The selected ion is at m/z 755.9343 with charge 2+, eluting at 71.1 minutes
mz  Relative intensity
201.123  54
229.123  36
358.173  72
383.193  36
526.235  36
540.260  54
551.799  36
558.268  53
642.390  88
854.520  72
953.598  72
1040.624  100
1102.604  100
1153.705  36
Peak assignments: y10+ (1040.62), y6+ (642.39), y9+ (953.60), y8+ (854.52), a2+ (201.12), b5-H2O+ (540.26), b5+ (558.27), y11+ (1153.71)
Sequence: DIELSVVLPGDILK
Confidence: 0.90
Mods: none
Chemical formula: C69H119N15O22
Monoisotopic mass: 1509.8654 Da
Error: -7.5 ppm
Matched intensity: 63%
Cleavages seen: 5 of 13
Observed mass: 1509.854 Da
Order taken from the database: D1-E3, V7-L8, P9-K14

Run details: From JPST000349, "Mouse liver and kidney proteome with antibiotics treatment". Sample from Mus musculus. Sample details: material: kidney. Digestion enzyme: trypsin. Measured on TripleTOF 5600.